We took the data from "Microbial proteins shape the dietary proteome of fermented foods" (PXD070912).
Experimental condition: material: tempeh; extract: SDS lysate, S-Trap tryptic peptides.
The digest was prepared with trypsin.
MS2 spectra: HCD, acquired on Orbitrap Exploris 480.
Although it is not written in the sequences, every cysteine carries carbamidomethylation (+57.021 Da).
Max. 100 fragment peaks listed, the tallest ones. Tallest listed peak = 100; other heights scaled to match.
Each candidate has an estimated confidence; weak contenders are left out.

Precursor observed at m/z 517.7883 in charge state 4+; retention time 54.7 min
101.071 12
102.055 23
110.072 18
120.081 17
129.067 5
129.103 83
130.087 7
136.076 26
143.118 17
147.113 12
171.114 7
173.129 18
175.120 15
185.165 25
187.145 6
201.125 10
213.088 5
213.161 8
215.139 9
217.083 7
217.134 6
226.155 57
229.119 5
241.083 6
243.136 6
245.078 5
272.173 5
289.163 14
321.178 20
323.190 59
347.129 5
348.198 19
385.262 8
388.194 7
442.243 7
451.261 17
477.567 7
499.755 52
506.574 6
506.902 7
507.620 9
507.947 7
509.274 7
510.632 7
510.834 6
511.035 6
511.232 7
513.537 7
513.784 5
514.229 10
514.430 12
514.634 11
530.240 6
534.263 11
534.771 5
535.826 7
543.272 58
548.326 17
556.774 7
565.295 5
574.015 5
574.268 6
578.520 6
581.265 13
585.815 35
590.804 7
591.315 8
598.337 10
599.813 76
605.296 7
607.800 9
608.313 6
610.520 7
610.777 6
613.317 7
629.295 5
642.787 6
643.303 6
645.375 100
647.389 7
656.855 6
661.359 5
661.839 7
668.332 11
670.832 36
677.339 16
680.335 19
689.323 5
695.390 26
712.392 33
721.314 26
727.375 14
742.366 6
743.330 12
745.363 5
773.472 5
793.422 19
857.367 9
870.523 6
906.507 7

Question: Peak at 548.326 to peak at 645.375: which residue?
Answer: They sit 97.049 apart, and that matches proline (P) (residue mass 97.053).

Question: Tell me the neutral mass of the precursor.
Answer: 2067.124 Da, calculated as (m/z − 1.00728) × 4.

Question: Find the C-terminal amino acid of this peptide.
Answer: Arginine, written R.

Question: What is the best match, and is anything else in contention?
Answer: RVRNDLEN(+0.98)SLPKPYLPR
Est. probability: 0.98

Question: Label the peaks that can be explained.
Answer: imm(E) 102.055, b2-17^2 120.081, imm(Y) 136.076, y1 175.120, y2 272.173, b5^2 321.178, y5^2 323.190, y3 385.262, b7^2 442.243, b8^2 499.755, b13^3 507.620, precursor-17^4 513.537, precursor-17^4 13C 513.784, b9-18^2 534.263, y9^2 535.826, b9^2 543.272, y4 548.326, b10-18^2 590.804, b10^2 599.813, y5 645.375, b12^2 712.392, y6 773.472, y7 870.523

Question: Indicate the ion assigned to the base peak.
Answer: The identity of the m/z 645.375 peak is y5: the last 5 residues (PYLPR), charge 1+.

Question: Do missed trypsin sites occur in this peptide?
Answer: 2 found, after R1 and R3.